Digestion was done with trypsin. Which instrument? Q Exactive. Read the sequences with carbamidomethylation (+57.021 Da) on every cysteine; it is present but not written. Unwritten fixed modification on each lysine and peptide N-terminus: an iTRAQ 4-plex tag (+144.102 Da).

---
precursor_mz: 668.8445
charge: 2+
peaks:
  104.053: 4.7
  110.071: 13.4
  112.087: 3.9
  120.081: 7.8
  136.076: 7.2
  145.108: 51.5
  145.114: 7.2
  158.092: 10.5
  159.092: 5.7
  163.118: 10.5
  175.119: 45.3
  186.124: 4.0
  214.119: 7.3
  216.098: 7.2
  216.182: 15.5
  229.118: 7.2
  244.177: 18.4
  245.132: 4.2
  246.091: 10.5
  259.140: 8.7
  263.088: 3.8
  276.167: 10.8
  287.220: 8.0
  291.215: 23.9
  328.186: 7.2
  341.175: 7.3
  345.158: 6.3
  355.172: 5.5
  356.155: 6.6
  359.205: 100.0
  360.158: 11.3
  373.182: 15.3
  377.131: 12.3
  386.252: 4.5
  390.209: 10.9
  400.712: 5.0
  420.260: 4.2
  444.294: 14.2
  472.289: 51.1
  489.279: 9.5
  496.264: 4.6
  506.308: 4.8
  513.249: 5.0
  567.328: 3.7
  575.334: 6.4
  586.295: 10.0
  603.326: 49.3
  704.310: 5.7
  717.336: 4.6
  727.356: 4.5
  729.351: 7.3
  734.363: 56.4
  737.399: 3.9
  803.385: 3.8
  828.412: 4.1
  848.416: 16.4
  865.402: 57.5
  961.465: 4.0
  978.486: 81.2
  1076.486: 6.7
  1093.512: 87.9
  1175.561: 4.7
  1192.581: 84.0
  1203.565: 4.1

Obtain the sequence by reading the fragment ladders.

The uncharged mass of the precursor at m/z 668.8445 (2+) is 1335.674 Da.

Stepping through the y ions from the C-terminus, beginning from water plus a proton (19.018):
y1 175.119: +156.101 = R
y2 276.167: +101.048 = T
y3 390.209: +114.042 = N
y4 489.279: +99.070 = V
y? 865.402: +376.123 = an unresolved gap
y? 978.486: +113.084 = L/I
y? 1093.512: +115.026 = D
From the final y ion to the whole peptide (MH+): 243.17 = V with the terminal +144.10

b series, N-terminal residue first, counted from a proton (1.007):
b1 244.177: +243.170 = V with the terminal +144.10
b2 359.205: +115.028 = D
b3 472.289: +113.084 = L/I
b4 603.326: +131.037 = M
b5 734.363: +131.037 = M
b6 848.416: +114.053 = N

The spectrum matches VDLMMNVNTR, whose calculated mass is 1335.676 Da. The masses do not tell L from I, so that choice is not read from the ladders.

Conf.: 99%
Peak identities: 104.053 -> Imm-M | 112.087 -> Imm-R-NH3 | 145.108 -> tag ion | 158.092 -> y1-NH3 | 175.119 -> y1 | 186.124 -> int NV-CO | 214.119 -> int NV | 216.098 -> int NT | 216.182 -> a1 | 229.118 -> int DL | 244.177 -> b1 | 245.132 -> int LM | 246.091 -> int MN | 259.140 -> y2-NH3 | 263.088 -> int MM | 276.167 -> y2 | 345.158 -> int MNV | 359.205 -> b2 | 360.158 -> int DLM | 373.182 -> y3-NH3 | 377.131 -> int MMN | 390.209 -> y3 | 444.294 -> a3 | 472.289 -> b3 | 489.279 -> y4 | 575.334 -> a4 | 586.295 -> y5-NH3 | 603.326 -> b4 | 717.336 -> y6-NH3 | 734.363 -> b5 | 848.416 -> b6 | 865.402 -> y7 | 961.465 -> y8-NH3 | 978.486 -> y8 | 1076.486 -> y9-NH3 | 1093.512 -> y9